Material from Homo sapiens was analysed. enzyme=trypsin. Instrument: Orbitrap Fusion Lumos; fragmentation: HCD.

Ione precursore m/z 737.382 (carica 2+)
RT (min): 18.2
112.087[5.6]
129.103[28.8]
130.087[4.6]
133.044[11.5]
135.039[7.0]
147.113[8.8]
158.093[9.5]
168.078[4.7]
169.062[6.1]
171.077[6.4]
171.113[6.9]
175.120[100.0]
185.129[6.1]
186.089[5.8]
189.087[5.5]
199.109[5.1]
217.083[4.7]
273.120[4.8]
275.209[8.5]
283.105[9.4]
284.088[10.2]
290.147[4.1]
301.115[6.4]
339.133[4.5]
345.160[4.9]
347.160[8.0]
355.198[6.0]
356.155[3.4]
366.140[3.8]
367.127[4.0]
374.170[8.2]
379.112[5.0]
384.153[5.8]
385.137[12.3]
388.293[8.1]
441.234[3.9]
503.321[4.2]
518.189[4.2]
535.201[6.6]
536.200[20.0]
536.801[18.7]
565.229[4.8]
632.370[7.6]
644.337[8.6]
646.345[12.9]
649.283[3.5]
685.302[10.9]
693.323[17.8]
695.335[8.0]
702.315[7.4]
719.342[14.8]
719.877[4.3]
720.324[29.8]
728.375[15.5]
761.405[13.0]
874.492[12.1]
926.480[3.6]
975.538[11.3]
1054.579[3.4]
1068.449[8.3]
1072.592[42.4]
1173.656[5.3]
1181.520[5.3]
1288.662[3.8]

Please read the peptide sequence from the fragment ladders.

Since the precursor at m/z 737.382 has charge 2+, its neutral mass is 1472.749 Da.

y series read C-terminus first; origin at water plus a proton (19.018):
y1 147.113: +128.095 = K
y2 275.209: +128.096 = K
y3 388.293: +113.084 = L/I
y4 503.321: +115.028 = D
y5 632.370: +129.049 = E
y6 761.405: +129.035 = E
y7 874.492: +113.087 = L/I
y8 975.538: +101.046 = T
y9 1072.592: +97.054 = P
y11 1288.662: +216.070 = possibly D + T, or E + S (order not shown)
Step from the last y ion to MH+: 185.09 = possibly A + N, or G + Q (order not shown)

The b series is read from the N-terminus and starts from a proton (1.007):
b2 186.089: +185.082 = possibly A + N, or G + Q (order not shown)
b3 301.115: +115.026 = D

b 301.115 plus y 1072.592 differs from the neutral mass plus two protons by 101.06 = T

Putting the steps together: <185.082>DTPTLEEDLKK. This is not a full sequence. L is written for L/I.

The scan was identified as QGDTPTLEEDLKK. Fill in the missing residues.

185.082: QG, 185.080 by calculation
Calculated mass 1472.736 Da; observed 1472.749 Da.

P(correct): 99%
Ions assigned: 1072.592: y9, 129.103: y1-H2O, 536.801: y9 2+, 728.375: parent-H2O 2+, 761.405: y6, 385.137: b4-NH3, 874.492: y7, 975.538: y8, 685.302: int. PTLEED, 284.088: b3-NH3, 158.093: a2, 283.105: b3-H2O, 147.113: y1, 275.209: y2, 1068.449: b10-H2O, 388.293: y3, 695.335: b7-H2O, 632.370: y5, 171.113: int. TP-CO, 301.115: b3, 169.062: b2-NH3, 186.089: b2, 384.153: b4-H2O, 189.087: int. DT-CO, 199.109: int. TP, 273.120: a3, 168.078: b2-H2O, 217.083: int. DT, 130.087: y1-NH3, 503.321: y4, 441.234: int. PTLE, 1288.662: y11, 1054.579: y9-H2O